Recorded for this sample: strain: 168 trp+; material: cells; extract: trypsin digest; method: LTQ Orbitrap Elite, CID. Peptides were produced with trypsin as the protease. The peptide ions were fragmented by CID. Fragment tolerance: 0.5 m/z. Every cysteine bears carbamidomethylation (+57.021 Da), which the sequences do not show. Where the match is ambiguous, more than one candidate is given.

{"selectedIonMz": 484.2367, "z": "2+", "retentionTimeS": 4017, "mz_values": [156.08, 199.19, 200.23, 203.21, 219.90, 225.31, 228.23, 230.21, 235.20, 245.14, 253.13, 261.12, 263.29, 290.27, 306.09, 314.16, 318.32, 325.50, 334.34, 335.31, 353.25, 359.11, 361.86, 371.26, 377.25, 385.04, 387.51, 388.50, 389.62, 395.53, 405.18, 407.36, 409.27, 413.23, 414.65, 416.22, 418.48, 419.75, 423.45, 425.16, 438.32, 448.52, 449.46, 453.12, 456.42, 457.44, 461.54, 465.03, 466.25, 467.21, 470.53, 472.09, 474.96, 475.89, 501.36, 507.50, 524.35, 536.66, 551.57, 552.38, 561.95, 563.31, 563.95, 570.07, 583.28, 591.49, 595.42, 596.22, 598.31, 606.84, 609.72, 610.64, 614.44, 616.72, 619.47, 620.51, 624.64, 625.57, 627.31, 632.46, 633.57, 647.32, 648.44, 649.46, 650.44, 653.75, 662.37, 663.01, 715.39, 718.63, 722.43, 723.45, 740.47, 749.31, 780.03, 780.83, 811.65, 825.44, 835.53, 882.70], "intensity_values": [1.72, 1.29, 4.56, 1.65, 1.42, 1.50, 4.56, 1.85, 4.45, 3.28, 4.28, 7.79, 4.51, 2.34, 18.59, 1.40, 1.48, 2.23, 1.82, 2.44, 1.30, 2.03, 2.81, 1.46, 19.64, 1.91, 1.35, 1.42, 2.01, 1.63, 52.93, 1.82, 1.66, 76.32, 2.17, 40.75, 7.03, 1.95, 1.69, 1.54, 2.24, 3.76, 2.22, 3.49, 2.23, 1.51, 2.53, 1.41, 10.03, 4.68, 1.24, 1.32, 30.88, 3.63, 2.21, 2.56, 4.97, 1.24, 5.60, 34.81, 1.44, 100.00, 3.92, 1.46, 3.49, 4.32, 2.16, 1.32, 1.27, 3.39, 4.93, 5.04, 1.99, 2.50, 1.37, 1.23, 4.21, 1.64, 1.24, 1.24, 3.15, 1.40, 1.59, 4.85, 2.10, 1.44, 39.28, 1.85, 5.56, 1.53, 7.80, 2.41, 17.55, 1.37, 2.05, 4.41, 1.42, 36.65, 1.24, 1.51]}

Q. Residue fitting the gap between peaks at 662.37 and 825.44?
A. They sit 163.07 apart, and that matches tyrosine (Y) (residue mass 163.06).

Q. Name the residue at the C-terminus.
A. That is histidine (H).

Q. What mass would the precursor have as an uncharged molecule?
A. Take the m/z, subtract 1.00728, multiply what remains by 2, and you get 966.459 Da.

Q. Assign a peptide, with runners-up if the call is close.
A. {"AAYVFYPH": 0.99}

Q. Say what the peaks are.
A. 235.20 (y2-H2O), 253.13 (y2), 306.09 (b3), 377.25 (a4), 405.18 (b4), 413.23 (y6^2), 416.22 (y3), 474.96 (precursor-H2O^2), 524.35 (a5), 552.38 (b5), 563.31 (y4), 662.37 (y5), 715.39 (b6), 825.44 (y6)